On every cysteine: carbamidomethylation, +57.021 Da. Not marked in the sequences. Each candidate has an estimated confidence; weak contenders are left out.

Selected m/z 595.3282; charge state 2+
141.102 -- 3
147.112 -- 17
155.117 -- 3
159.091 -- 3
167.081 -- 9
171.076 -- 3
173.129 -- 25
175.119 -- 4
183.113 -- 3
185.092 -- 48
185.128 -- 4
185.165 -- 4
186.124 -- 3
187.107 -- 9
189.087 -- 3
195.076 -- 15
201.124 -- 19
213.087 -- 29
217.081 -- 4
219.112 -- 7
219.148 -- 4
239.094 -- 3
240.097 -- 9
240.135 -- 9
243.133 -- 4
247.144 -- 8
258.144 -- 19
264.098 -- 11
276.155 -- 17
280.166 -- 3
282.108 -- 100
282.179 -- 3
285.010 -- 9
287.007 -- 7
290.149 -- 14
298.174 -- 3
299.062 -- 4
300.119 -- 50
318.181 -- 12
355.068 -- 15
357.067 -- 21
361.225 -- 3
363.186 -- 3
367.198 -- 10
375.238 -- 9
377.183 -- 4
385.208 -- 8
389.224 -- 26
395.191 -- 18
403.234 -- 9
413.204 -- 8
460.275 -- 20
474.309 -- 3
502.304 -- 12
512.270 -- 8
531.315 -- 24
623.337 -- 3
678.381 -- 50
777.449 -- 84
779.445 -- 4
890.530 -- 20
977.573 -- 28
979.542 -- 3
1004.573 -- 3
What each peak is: y1 147.112; y2 276.155; y4 460.275; y5 531.315; y6 678.381; y7 777.449; y7^2 389.224; y8 890.530; y9 977.573; b2 213.087; b3 300.119; b4 413.204; b5 512.270; y2-H2O 258.144; b2-H2O 195.076; b3-H2O 282.108; b4-H2O 395.191; a2 185.092; a4 385.208; SI-CO internal 173.129; SI-H2O internal 183.113; AI internal 185.128; SI internal 201.124; FA internal 219.112; VF-CO internal 219.148; IE internal 243.133; VF internal 247.144; PSI-H2O internal 280.166; FAA internal 290.149; PSI internal 298.174; VFA internal 318.181; FAAI internal 403.234
Best hit: DPSIVFAAIEK - 99%
PTMs: none | Theoretical neutral mass: 1188.6390 Da | Error: +2.4 ppm | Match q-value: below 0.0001 | Precursor neutral mass: 1188.642 Da

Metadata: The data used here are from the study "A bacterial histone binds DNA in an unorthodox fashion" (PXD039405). Peptides were produced with trypsin as the protease. For these spectra the fragmentation method was HCD.